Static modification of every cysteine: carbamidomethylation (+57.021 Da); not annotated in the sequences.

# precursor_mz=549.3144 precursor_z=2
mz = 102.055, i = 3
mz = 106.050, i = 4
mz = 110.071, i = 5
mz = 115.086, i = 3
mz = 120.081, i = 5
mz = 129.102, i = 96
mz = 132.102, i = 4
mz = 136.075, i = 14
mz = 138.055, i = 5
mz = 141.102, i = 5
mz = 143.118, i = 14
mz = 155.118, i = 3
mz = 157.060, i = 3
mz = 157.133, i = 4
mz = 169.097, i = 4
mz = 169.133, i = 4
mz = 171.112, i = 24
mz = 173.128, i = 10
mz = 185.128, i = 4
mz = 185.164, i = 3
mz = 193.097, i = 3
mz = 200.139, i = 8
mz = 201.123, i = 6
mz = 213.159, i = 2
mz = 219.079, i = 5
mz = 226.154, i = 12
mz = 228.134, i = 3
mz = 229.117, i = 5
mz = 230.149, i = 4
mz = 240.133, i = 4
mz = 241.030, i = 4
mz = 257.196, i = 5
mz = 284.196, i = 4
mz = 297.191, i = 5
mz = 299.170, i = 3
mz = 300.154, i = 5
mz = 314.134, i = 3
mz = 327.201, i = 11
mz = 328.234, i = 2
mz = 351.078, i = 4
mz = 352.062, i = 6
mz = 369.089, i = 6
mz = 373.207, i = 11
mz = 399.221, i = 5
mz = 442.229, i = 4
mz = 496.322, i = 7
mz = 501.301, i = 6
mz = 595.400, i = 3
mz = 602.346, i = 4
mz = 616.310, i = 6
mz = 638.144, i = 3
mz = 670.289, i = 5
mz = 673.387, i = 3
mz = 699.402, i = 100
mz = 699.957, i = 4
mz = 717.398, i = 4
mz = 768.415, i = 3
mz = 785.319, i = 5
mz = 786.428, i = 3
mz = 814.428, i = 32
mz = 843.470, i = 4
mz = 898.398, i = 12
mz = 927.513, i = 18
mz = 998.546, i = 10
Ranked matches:
#1 VALDPTKPGSL (prob. 99%)
Formula: C49H84N12O16 | Calculated mass: 1096.6128 Da | Mass error: +1.3 ppm | Share of listed intensity explained: 50% | Residues the ladder does not order: P8-S10
Labelled peaks: 699.402 y7 | 814.428 y8 | 171.112 b2 | 927.513 y9 | 143.118 a2 | 226.154 internal KP | 373.207 y4 | 327.201 internal PTK | 998.546 y10 | 201.123 y2-18 | 501.301 y5 | 399.221 b4 | 229.117 internal LD | 300.154 internal ALD | 132.102 y1 | 230.149 internal TK | 442.229 internal DPTK | 157.133 internal AL-28 | 185.128 internal AL | 602.346 y6 | 284.196 b3 | 314.134 internal DPT

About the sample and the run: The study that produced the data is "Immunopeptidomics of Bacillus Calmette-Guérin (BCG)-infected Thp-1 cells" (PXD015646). The sample: organism: Homo sapiens infected with Mycobacterium bovis BCG; strain: THP-1; material: macrophage-like cells (PMA-differentiated); treatment: infection with BCG-GFP; extract: HLA class I-bound peptides (W6/32 immunoprecipitation); fraction: pooled odd HPLC fractions. There was no protease digestion in this experiment. Instrument | Orbitrap Fusion Lumos.